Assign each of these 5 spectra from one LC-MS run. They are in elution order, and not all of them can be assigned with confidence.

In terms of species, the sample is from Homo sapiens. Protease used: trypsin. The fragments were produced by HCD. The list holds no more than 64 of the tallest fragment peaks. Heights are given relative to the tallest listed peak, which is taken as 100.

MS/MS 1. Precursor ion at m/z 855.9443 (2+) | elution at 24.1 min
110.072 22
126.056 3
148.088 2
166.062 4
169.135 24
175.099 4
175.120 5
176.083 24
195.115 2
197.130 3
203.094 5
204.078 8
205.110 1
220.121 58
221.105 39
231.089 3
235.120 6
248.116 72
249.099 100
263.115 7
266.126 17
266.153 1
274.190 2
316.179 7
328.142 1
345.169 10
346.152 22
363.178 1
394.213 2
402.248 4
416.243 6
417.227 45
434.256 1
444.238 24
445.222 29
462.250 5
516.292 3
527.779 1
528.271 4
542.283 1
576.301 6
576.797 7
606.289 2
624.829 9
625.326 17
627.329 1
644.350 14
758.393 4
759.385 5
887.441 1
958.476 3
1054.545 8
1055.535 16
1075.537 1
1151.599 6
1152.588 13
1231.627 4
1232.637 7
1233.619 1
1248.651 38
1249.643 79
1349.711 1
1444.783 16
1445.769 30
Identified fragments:
* 175.120 = y1 +R
* 274.190 = y2 +V
* 402.248 = y3 +Q
* 516.292 = y4 +N
* 644.350 = y5 +Q
* 759.385 = y6 +N[Deamidated]
* 887.441 = y7 +Q
* 958.476 = y8 +A
* 1055.535 = y9 +P
* 528.271 = y9²⁺
* 1152.588 = y10 +P
* 576.797 = y10²⁺
* 1249.643 = y11 +P
* 625.326 = y11²⁺
* 1445.769 = y13 +PV
* 266.126 = b2 +QH
* 363.178 = b3 +P
* 462.250 = b4 +V
* 627.329 = y5-NH3
* 248.116 = b2-H2O
* 249.099 = b2-NH3
* 345.169 = b3-H2O
* 346.152 = b3-NH3
* 444.238 = b4-H2O
* 445.222 = b4-NH3
* 542.283 = b5-NH3
* 434.256 = a4
* 169.135 = internal PV-CO
* 195.115 = internal PP
* 197.130 = internal PV
* 235.120 = internal HP
* 266.153 = internal PPA
* 394.213 = internal PPAQ
* 606.289 = internal PPPAQN[Deamidated]
* 110.072 = Imm-H
Top candidate: QHPVPPPAQN[Deamidated]QNQVR - likely, 80% or QHPVPPPAQ[Deamidated]NQNQVR - unlikely, 20%
Organism: Homo sapiens

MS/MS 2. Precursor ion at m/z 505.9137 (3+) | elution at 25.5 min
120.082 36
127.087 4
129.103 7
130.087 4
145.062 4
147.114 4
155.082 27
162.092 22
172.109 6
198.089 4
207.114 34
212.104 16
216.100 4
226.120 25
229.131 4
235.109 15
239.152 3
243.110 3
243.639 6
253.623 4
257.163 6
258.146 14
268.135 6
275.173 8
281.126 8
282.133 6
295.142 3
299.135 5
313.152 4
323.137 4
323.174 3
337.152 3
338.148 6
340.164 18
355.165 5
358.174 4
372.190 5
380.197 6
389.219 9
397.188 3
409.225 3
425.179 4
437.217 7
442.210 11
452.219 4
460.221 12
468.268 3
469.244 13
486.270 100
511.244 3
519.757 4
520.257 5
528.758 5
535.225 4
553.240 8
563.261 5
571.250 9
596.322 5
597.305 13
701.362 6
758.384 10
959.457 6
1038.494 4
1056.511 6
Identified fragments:
* 147.114 = y1 +K
* 275.173 = y2 +Q
* 389.219 = y3 +N
* 486.270 = y4 +P
* 243.639 = y4²⁺
* 701.362 = y6 +SQ
* 758.384 = y7 +G
* 959.457 = y10 +GGS
* 1056.511 = y11 +P
* 528.758 = y11²⁺
* 235.109 = b2 +FS
* 460.221 = b5 +PGA
* 129.103 = y1-H2O
* 130.087 = y1-NH3
* 257.163 = y2-H2O
* 258.146 = y2-NH3
* 372.190 = y3-NH3
* 469.244 = y4-NH3
* 597.305 = y5-NH3
* 1038.494 = y11-H2O
* 519.757 = y11-H2O²⁺
* 442.210 = b5-H2O
* 207.114 = a2
* 127.087 = internal PG-CO
* 145.062 = internal GS
* 155.082 = internal PG
* 198.089 = internal SQ-H2O
* 212.104 = internal PN
* 216.100 = internal SQ
* 226.120 = internal QP
* 243.110 = internal NQ
* 295.142 = internal SQP-H2O
* 299.135 = internal PGGS
* 313.152 = internal SQP
* 323.174 = internal PGAP
* 340.164 = internal QPN
* 380.197 = internal PGAPG
* 437.217 = internal PGAPGG
* 120.082 = Imm-F
* 520.257 = y11-H2O²⁺ M+1
Top candidate: FSPGAPGGSGSQPNQK - confident, 99%
Modified residues: none
Calculated mass: 1514.7114 Da
Explained intensity: 78%
Organism: Homo sapiens
Order not shown by the fragments: F1-S2, P3-A5, G7-S9, S11-Q12

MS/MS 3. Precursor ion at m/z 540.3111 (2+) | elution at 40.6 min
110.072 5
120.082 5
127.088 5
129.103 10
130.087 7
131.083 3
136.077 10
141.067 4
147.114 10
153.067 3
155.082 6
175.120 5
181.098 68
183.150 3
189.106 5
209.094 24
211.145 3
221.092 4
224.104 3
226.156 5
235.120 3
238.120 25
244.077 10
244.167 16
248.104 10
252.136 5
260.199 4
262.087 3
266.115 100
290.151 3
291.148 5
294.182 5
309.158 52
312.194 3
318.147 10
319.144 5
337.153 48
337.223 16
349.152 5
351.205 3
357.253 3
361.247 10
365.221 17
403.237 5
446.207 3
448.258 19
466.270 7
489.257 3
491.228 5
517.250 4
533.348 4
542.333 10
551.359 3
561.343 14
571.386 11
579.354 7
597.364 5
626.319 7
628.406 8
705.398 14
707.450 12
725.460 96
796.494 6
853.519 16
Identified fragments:
* 147.114 = y1 +K
* 260.199 = y2 +L
* 361.247 = y3 +T
* 571.386 = y5 +PL
* 628.406 = y6 +G
* 725.460 = y7 +P
* 796.494 = y8 +A
* 853.519 = y9 +G
* 129.103 = y1-H2O
* 130.087 = y1-NH3
* 707.450 = y7-H2O
* 209.094 = b2-H2O
* 266.115 = b3-H2O
* 337.153 = b4-H2O
* 491.228 = b6-H2O
* 127.088 = internal PG-CO
* 155.082 = internal PG
* 183.150 = internal PL-CO
* 211.145 = internal PL
* 252.136 = internal PGP
* 294.182 = internal PLT-H2O
* 312.194 = internal PLT
* 365.221 = internal PGPL
* 466.270 = internal PGPLT
* 579.354 = internal PGPLTL
Top candidate: [Acetyl]-SPGAPGPLTLK - confident, 99%
Modified residues: acetylation on the N-terminus
Calculated mass: 1078.6023 Da
Explained intensity: 53%
Organism: Homo sapiens
Order not shown by the fragments: S1-P2, P7-L8

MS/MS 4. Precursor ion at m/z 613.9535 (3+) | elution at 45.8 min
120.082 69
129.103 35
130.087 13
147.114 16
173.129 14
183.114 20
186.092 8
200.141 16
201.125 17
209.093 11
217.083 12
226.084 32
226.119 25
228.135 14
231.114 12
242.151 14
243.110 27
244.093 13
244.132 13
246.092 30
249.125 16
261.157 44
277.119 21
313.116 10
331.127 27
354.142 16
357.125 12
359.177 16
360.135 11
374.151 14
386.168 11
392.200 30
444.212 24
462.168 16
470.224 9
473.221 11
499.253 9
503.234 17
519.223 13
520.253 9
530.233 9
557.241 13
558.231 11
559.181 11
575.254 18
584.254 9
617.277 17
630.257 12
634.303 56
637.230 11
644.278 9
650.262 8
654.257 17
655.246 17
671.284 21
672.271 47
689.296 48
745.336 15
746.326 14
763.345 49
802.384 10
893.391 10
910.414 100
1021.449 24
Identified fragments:
* 147.114 = y1 +K
* 261.157 = y2 +N
* 392.200 = y3 +M
* 520.253 = y4 +Q
* 634.303 = y5 +N
* 763.345 = y6 +E
* 910.414 = y7 +F
* 201.125 = b2 +IS
* 444.212 = b4 +EN
* 575.254 = b5 +M
* 689.296 = b6 +N
* 802.384 = b7 +L
* 129.103 = y1-H2O
* 130.087 = y1-NH3
* 244.132 = y2-NH3
* 503.234 = y4-NH3
* 617.277 = y5-NH3
* 745.336 = y6-H2O
* 746.326 = y6-NH3
* 893.391 = y7-NH3
* 1021.449 = y8-NH3
* 183.114 = b2-H2O
* 557.241 = b5-H2O
* 558.231 = b5-NH3
* 671.284 = b6-H2O
* 672.271 = b6-NH3
* 173.129 = a2
* 200.141 = internal NL-CO
* 217.083 = internal SE
* 226.084 = internal EN-H2O
* 228.135 = internal NL
* 242.151 = internal LQ
* 243.110 = internal NQ
* 244.093 = internal EN
* 246.092 = internal NM
* 249.125 = internal FE-CO
* 277.119 = internal FE
* 313.116 = internal SEN-H2O
* 331.127 = internal SEN
* 359.177 = internal MNL
* 360.135 = internal NMN
* 374.151 = internal NQM
* 462.168 = internal SENM
* 473.221 = internal NMNL
* 519.223 = internal QFEN
* 120.082 = Imm-F
Top candidate: ISENMNLQFENQMNK - confident, 99%
Modified residues: none
Calculated mass: 1838.8291 Da
Explained intensity: 84%
Organism: Homo sapiens
Order not shown by the fragments: I1-S2, E3-N4

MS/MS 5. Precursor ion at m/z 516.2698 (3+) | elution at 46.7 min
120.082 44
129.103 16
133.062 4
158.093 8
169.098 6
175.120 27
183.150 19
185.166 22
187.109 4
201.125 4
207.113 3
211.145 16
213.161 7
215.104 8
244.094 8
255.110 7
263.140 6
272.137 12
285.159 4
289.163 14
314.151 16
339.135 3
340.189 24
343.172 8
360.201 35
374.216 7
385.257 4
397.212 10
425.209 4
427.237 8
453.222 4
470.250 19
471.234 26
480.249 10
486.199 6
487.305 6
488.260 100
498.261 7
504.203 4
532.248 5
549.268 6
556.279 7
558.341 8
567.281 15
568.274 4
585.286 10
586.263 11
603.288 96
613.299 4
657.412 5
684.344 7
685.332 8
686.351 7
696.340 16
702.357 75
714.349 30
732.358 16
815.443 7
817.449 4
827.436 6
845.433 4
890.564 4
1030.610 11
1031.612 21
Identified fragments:
* 175.120 = y1 +R
* 289.163 = y2 +N
* 360.201 = y3 +A
* 488.260 = y4 +Q
* 603.288 = y5 +D
* 702.357 = y6 +V
* 815.443 = y7 +I
* 211.145 = b2 +PL
* 340.189 = b3 +E
* 397.212 = b4 +G
* 498.261 = b5 +T
* 585.286 = b6 +S
* 732.358 = b7 +F
* 158.093 = y1-NH3
* 272.137 = y2-NH3
* 343.172 = y3-NH3
* 470.250 = y4-H2O
* 471.234 = y4-NH3
* 586.263 = y5-NH3
* 684.344 = y6-H2O
* 685.332 = y6-NH3
* 480.249 = b5-H2O
* 567.281 = b6-H2O
* 714.349 = b7-H2O
* 827.436 = b8-H2O
* 183.150 = a2
* 185.166 = internal IV-CO
* 187.109 = internal VD-CO
* 213.161 = internal IV
* 215.104 = internal VD
* 244.094 = internal DQ
* 120.082 = Imm-F
Top candidate: PLEGTSFIVDQANR - confident, 99%
Modified residues: none
Calculated mass: 1545.7787 Da
Explained intensity: 77%
Organism: Homo sapiens
Order not shown by the fragments: P1-L2